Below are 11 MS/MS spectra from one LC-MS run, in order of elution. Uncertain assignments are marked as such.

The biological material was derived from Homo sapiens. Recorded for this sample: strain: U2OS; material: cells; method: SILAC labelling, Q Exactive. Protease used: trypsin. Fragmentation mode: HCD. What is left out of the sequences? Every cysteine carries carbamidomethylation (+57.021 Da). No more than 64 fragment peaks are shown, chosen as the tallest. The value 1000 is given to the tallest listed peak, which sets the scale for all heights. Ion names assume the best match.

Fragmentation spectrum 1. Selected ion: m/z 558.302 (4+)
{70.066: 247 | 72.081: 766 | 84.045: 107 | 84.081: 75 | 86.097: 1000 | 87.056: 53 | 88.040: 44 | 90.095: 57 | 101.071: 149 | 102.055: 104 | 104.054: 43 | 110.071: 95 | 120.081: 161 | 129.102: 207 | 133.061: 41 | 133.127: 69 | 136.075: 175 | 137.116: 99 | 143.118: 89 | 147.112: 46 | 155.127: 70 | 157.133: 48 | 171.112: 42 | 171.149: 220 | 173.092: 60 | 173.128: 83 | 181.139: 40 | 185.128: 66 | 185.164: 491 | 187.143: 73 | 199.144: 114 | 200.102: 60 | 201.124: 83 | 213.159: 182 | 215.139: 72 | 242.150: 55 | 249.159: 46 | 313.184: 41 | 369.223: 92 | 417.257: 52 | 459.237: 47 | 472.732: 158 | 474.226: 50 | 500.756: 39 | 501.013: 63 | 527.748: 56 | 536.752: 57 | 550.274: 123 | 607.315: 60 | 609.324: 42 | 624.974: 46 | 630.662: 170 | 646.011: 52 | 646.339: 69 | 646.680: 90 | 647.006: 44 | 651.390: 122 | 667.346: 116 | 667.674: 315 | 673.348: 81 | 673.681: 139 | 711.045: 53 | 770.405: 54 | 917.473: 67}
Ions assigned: y1 = 147.112, y4 = 417.257, y17³⁺ = 630.662, y18³⁺ = 673.348, y19³⁺ = 711.045, b2 = 213.159, y1-H2O = 129.102, a2 = 185.164, internal-LQA = 313.184, V immonium = 72.081, E-H2O immonium = 84.045, K-NH3 immonium = 84.081, L/I immonium = 86.097, D immonium = 88.040, Q immonium = 101.071, E immonium = 102.055, M immonium = 104.054, y18³⁺ isotope = 673.681
Rank 1: VLQALEGLKM(ox)VEKDQDGGRK - 0.90
Calculated mass: 2229.1787 Da; Bonds covered: 5 of 19; Taxon: Homo sapiens

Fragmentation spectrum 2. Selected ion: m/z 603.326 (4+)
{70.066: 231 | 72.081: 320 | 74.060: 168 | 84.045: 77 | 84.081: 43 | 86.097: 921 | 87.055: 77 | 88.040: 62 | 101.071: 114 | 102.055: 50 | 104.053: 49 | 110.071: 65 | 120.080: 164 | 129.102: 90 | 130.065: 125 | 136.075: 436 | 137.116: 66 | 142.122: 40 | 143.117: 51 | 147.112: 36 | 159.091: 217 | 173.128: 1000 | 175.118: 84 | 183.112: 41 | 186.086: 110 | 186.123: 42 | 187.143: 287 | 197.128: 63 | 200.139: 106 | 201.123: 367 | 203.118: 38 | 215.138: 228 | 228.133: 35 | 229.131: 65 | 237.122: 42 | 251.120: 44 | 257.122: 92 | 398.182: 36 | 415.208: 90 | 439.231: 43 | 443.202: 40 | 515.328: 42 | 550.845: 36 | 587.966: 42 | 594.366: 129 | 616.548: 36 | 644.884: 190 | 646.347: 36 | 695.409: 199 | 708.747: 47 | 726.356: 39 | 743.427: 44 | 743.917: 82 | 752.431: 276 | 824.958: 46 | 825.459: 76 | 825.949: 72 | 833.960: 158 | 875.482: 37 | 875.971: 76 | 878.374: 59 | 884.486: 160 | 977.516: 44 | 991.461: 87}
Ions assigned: y1 = 175.118, y9²⁺ = 515.328, y10²⁺ = 550.845, y11²⁺ = 594.366, y12²⁺ = 644.884, y13²⁺ = 695.409, y14²⁺ = 752.431, y15²⁺ = 833.960, y16²⁺ = 884.486, y17²⁺ = 977.516, b2 = 201.123, y14-H2O²⁺ = 743.427, y14-NH3²⁺ = 743.917, y15-H2O²⁺ = 824.958, y16-H2O²⁺ = 875.482, y16-NH3²⁺ = 875.971, b2-H2O = 183.112, b6-H2O = 439.231, b8-H2O = 726.356, a1 = 74.060, a2 = 173.128, internal-AGG = 186.086, internal-VAG = 228.133, internal-AGGA = 257.122, V immonium = 72.081, K-NH3 immonium = 84.081, L/I immonium = 86.097, N immonium = 87.055, Y immonium = 136.075, W immonium = 159.091, y15-H2O²⁺ isotope = 825.459
Rank 1: TVAGGAWTYNTTSAVTVKSAIRR - 0.99
Calculated mass: 2409.2765 Da; Bonds covered: 11 of 22; Taxon: Homo sapiens

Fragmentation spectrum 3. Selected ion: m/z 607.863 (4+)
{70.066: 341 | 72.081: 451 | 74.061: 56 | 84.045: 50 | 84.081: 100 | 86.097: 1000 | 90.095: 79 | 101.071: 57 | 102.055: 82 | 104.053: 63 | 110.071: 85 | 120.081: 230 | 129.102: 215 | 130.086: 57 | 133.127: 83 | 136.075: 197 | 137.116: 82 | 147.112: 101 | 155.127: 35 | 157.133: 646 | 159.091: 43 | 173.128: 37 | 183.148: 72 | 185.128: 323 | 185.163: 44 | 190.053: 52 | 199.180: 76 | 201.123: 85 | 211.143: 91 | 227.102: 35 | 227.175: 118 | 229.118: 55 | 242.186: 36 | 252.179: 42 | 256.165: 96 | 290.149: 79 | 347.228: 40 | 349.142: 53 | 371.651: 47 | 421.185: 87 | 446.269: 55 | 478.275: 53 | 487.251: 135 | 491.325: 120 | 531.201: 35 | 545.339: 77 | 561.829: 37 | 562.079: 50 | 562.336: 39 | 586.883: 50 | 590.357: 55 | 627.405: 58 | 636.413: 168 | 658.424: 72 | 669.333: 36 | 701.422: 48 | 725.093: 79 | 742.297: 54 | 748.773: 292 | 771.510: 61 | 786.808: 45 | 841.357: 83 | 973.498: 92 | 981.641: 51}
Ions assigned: y1 = 147.112, y1²⁺ = 74.061, y3 = 347.228, y8 = 973.498, y8²⁺ = 487.251, y18³⁺ = 701.422, y19³⁺ = 725.093, y20³⁺ = 748.773, y20⁴⁺ = 561.829, b2 = 185.128, b3 = 256.165, y1-H2O = 129.102, y1-NH3 = 130.086, a2 = 157.133, internal-TV-CO = 173.128, internal-TV = 201.123, internal-PE = 227.102, internal-LK = 242.186, internal-AAF = 290.149, P immonium = 70.066, V immonium = 72.081, E-H2O immonium = 84.045, K-NH3 immonium = 84.081, L/I immonium = 86.097, E immonium = 102.055, F immonium = 120.081, W immonium = 159.091, y20⁴⁺ isotope = 562.079
Rank 1: ALAAFLKKSGKLKVPEWVDTVK - 0.90
Calculated mass: 2427.4254 Da; Bonds covered: 6 of 21; Taxon: Homo sapiens

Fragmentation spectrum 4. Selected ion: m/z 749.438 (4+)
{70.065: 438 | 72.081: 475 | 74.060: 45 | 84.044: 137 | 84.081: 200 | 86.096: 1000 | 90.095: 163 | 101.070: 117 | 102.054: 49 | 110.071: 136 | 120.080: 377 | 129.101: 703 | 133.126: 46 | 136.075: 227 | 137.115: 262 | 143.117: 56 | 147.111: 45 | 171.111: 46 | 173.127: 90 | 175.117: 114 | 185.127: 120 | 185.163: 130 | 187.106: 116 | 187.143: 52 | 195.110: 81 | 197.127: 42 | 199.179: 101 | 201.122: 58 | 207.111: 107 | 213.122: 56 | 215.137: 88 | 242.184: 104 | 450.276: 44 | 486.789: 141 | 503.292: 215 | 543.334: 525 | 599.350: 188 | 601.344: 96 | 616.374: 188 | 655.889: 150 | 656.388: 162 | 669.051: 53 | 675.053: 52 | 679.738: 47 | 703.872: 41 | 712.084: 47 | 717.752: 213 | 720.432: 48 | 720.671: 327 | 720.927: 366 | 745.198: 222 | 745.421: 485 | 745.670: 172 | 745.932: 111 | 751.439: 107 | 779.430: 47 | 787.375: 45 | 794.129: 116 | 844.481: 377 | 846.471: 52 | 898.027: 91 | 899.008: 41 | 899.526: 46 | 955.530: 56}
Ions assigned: y1 = 175.117, y4 = 503.292, y5 = 616.374, y6 = 745.421, y7 = 844.481, y8²⁺ = 486.789, y9²⁺ = 543.334, y15²⁺ = 899.526, b10²⁺ = 599.350, b11²⁺ = 655.889, b15²⁺ = 898.027, b16²⁺ = 955.530, b17³⁺ = 675.053, b18³⁺ = 717.752, a2 = 201.122, internal-LK = 242.184, V immonium = 72.081, E-H2O immonium = 84.044, K-NH3 immonium = 84.081, L/I immonium = 86.096, Q immonium = 101.070, E immonium = 102.054, b11²⁺ isotope = 656.388
Rank 1: DLRGKKKEELLKQLDDLKVELSQLR - 0.90
Calculated mass: 2993.7237 Da; Bonds covered: 10 of 24; Taxon: Homo sapiens

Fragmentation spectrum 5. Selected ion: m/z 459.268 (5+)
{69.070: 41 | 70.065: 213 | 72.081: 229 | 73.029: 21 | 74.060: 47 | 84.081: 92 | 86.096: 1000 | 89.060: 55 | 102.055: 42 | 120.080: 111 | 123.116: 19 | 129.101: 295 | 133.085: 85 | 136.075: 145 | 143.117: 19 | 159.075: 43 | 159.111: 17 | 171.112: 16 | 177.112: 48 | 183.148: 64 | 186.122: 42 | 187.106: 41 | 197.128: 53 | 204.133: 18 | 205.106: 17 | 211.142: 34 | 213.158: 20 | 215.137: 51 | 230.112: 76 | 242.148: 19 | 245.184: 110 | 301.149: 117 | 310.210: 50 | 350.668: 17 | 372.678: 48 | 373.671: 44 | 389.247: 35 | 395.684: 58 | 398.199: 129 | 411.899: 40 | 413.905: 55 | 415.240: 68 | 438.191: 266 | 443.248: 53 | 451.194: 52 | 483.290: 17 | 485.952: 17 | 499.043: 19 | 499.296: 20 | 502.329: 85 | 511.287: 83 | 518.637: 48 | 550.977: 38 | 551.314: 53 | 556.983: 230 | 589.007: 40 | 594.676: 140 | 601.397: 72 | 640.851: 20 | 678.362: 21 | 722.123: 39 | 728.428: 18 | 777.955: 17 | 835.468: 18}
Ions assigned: y1²⁺ = 74.060, y2 = 204.133, y4 = 389.247, y5 = 502.329, y6 = 601.397, y14³⁺ = 518.637, y15³⁺ = 556.983, y16³⁺ = 594.676, b2 = 159.075, b3 = 230.112, b4 = 301.149, b5 = 398.199, b6 = 511.287, y1-H2O = 129.101, y2-H2O = 186.122, y2-NH3 = 187.106, a6 = 483.290, internal-LG-CO = 143.117, internal-LG = 171.112, internal-PI-CO = 183.148, internal-PI = 211.142, internal-VL = 213.158, P immonium = 70.065, V immonium = 72.081, K-NH3 immonium = 84.081, L/I immonium = 86.096, Y immonium = 136.075
Rank 1: TGAAPIIDVVRSGYYKVLGKGK - 0.99
Calculated mass: 2291.3002 Da; Bonds covered: 12 of 21; Taxon: Homo sapiens

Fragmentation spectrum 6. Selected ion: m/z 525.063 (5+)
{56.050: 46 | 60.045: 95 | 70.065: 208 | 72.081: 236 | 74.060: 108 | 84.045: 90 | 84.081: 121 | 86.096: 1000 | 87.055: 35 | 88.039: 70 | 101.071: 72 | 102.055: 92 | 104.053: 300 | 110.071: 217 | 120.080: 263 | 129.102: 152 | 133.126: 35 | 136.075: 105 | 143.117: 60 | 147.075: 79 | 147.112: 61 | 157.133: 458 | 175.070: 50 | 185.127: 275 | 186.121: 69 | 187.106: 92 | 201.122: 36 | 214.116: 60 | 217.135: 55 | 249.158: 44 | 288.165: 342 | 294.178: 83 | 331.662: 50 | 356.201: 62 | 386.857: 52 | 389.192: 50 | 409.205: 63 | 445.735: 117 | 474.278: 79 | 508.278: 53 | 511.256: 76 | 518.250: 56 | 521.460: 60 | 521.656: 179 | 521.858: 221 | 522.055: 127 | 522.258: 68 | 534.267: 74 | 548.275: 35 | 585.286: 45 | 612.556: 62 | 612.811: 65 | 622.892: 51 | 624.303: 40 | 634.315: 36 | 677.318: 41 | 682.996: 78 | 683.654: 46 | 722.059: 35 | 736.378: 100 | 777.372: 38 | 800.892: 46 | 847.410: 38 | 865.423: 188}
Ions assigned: y1 = 147.112, y1²⁺ = 74.060, y4 = 474.278, y5²⁺ = 288.165, y7 = 777.372, y7²⁺ = 389.192, y8²⁺ = 445.735, y9²⁺ = 511.256, y10³⁺ = 386.857, y14³⁺ = 548.275, b2 = 175.070, b13²⁺ = 800.892, b13³⁺ = 534.267, b17³⁺ = 682.996, y1-H2O = 129.102, a1 = 60.045, a2 = 147.075, precursor-H2O⁵⁺ = 521.460, precursor-NH3⁵⁺ = 521.656, internal-LS = 201.122, E-H2O immonium = 84.045, K-NH3 immonium = 84.081, L/I immonium = 86.096, N immonium = 87.055, D immonium = 88.039, Q immonium = 101.071, E immonium = 102.055, M immonium = 104.053, H immonium = 110.071, F immonium = 120.080, precursor-NH3⁵⁺ isotope = 521.858, precursor-NH3⁵⁺ 2nd isotope = 522.055, precursor-NH3⁵⁺ 3rd isotope = 522.258
Rank 1: SSFREMLQKELNHMLSDTGNRK - 0.90
Calculated mass: 2620.2850 Da; Bonds covered: 9 of 21; Taxon: Homo sapiens

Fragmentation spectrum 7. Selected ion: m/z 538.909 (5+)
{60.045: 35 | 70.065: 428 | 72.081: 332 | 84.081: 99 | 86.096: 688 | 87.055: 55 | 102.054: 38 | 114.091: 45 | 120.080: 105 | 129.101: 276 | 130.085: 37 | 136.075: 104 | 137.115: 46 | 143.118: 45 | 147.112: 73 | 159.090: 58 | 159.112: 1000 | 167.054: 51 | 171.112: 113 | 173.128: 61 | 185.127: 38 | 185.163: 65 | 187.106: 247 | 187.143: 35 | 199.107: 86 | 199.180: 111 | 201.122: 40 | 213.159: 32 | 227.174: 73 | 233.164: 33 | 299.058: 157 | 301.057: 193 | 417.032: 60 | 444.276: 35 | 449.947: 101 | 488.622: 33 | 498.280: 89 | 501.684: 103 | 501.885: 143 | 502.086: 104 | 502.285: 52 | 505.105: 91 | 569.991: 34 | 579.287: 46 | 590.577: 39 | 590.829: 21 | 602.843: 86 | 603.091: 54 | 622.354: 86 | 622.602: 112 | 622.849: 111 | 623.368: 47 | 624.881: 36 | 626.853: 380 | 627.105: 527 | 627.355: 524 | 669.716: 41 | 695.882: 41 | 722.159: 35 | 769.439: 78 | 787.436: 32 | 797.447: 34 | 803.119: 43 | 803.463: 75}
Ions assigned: y1 = 147.112, y10²⁺ = 624.881, y11³⁺ = 449.947, y17³⁺ = 669.716, y19³⁺ = 769.439, y20³⁺ = 803.119, y21⁵⁺ = 501.684, b2 = 187.106, y1-H2O = 129.101, y1-NH3 = 130.085, a1 = 60.045, a2 = 159.112, internal-PT-CO = 171.112, internal-LA = 185.127, internal-PT = 199.107, P immonium = 70.065, V immonium = 72.081, K-NH3 immonium = 84.081, L/I immonium = 86.096, E immonium = 102.054, Y immonium = 136.075, W immonium = 159.090, y21⁵⁺ isotope = 501.885, y21⁵⁺ 2nd isotope = 502.086, y21⁵⁺ 3rd isotope = 502.285
Rank 1: SVPTWLKLTSDDVKEQIYKLAKK - 0.90
Calculated mass: 2689.5055 Da; Bonds covered: 7 of 22; Taxon: Homo sapiens

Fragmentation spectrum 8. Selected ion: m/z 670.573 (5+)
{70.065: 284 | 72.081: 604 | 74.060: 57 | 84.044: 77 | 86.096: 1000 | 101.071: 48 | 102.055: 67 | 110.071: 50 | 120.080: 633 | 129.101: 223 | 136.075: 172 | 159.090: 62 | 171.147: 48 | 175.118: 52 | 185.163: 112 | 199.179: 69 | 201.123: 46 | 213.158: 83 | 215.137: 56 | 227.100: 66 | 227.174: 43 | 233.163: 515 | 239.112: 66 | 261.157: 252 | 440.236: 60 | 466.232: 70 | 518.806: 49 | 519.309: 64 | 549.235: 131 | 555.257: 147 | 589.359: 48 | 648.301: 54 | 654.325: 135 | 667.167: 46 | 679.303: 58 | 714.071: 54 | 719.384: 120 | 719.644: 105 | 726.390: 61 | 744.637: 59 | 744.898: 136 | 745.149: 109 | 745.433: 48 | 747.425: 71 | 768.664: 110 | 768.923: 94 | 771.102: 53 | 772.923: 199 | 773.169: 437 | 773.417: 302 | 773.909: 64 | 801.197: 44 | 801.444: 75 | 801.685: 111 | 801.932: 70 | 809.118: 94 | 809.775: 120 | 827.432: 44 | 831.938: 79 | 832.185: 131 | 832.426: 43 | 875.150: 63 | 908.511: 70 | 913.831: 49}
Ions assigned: y1 = 175.118, y5 = 589.359, y8 = 908.511, y9²⁺ = 518.806, y19³⁺ = 747.425, y20³⁺ = 771.102, y21³⁺ = 809.118, y23³⁺ = 875.150, b2 = 261.157, b6 = 726.390, b13²⁺ = 719.384, a2 = 233.163, precursor-NH3⁵⁺ = 667.167, internal-LV-CO = 185.163, internal-LI-CO = 199.179, internal-VT = 201.123, internal-LV = 213.158, internal-IT = 215.137, internal-LI = 227.174, internal-TH = 239.112, P immonium = 70.065, V immonium = 72.081, T immonium = 74.060, E-H2O immonium = 84.044, L/I immonium = 86.096, E immonium = 102.055, H immonium = 110.071, F immonium = 120.080, Y immonium = 136.075
Rank 1: FLITHNPTNATLNKFTEELKKYGVTTLVR - 0.90
Calculated mass: 3347.8242 Da; Bonds covered: 10 of 28; Taxon: Homo sapiens

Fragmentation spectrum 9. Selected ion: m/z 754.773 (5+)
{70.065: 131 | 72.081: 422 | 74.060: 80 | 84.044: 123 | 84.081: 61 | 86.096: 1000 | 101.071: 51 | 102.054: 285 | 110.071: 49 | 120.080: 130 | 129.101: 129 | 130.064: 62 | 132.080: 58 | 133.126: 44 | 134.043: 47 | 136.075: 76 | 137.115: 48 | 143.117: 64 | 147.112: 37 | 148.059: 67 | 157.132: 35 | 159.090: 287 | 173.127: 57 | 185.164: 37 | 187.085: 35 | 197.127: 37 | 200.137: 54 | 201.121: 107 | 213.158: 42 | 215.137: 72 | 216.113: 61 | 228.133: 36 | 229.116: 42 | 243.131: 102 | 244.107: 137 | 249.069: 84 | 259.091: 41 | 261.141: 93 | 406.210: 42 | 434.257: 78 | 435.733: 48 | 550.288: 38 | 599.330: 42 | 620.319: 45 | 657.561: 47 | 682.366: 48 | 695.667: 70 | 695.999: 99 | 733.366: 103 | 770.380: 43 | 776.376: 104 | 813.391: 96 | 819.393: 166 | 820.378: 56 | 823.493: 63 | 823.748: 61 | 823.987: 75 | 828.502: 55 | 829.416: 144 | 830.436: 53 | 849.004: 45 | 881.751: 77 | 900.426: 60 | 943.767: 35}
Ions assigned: y1 = 147.112, y1²⁺ = 74.060, y4 = 434.257, y6 = 620.319, y8²⁺ = 435.733, y10²⁺ = 550.288, y18³⁺ = 695.667, y19³⁺ = 733.366, y20³⁺ = 776.376, y21³⁺ = 819.393, y23³⁺ = 900.426, b5 = 599.330, b7 = 829.416, y1-H2O = 129.101, b6-H2O = 682.366, b7-H2O²⁺ = 406.210, E-H2O immonium = 84.044, K-NH3 immonium = 84.081, L/I immonium = 86.096, Q immonium = 101.071, E immonium = 102.054, H immonium = 110.071, W immonium = 159.090, y18³⁺ isotope = 695.999
Rank 1: KIEDLTELEGWEELEDNEKEQITQHIADLSSK - 0.90
Calculated mass: 3768.8218 Da; Bonds covered: 12 of 31; Taxon: Homo sapiens

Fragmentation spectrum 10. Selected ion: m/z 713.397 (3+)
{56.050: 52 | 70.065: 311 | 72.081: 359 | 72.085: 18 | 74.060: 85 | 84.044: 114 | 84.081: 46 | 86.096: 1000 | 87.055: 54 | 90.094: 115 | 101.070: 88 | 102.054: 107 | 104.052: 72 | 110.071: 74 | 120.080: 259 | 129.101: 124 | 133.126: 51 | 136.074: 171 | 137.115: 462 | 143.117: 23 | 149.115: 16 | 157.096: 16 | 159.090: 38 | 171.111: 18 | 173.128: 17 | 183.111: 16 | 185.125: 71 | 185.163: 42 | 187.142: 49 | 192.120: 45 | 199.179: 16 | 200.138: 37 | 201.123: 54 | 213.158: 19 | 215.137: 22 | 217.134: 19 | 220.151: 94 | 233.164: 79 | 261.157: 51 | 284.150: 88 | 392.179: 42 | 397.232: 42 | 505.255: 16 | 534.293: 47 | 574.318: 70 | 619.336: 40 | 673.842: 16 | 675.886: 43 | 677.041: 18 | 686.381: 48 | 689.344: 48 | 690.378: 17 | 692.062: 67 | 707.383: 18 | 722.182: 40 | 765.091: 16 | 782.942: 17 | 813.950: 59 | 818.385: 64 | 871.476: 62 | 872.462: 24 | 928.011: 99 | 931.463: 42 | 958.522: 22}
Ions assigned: y11²⁺ = 619.336, b2 = 171.111, a2 = 143.117, precursor-CH4SO³⁺ = 692.062, precursor-H2O³⁺ = 707.383, internal-LLM(ox)M = 505.255, L/I immonium = 86.096, N immonium = 87.055, M immonium = 104.052, Y immonium = 136.074
Rank 1: LGLLM(ox)MILGLIYMRGNSAR - 0.30; else LGLLMM(ox)ILGLIYMRGNSAR - 0.25

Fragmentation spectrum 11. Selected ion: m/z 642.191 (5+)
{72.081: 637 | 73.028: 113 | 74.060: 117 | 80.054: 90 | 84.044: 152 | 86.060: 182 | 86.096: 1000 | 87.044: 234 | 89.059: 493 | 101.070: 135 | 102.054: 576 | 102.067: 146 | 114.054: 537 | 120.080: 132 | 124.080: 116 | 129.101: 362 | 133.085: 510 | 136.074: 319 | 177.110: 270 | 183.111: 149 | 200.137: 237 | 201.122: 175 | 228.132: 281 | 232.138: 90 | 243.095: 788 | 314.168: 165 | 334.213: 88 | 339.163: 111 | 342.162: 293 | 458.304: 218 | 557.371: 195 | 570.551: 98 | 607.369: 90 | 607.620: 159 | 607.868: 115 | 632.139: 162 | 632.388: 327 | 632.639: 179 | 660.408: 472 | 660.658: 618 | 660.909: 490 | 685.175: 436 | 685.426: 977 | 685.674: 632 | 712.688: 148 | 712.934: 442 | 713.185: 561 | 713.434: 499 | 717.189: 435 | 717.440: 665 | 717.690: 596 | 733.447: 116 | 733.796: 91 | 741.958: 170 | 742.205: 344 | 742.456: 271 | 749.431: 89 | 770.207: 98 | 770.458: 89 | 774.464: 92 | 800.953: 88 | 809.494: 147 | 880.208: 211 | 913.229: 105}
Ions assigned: y2 = 232.138, y4 = 458.304, y5 = 557.371, y6 = 685.426, y23³⁺ = 809.494, y25³⁺ = 880.208, y26³⁺ = 913.229, b1 = 114.054, b2 = 243.095, b3 = 342.162, a1 = 86.060, a3 = 314.168, V immonium = 72.081, E-H2O immonium = 84.044, L/I immonium = 86.096, Q immonium = 101.070, E immonium = 102.054
Rank 1: (ac)-AEVQVLVLDGRGHLLGRLAAIVAKQVLLGR - 0.90
Calculated mass: 3205.9139 Da; Bonds covered: 10 of 29; Taxon: Homo sapiens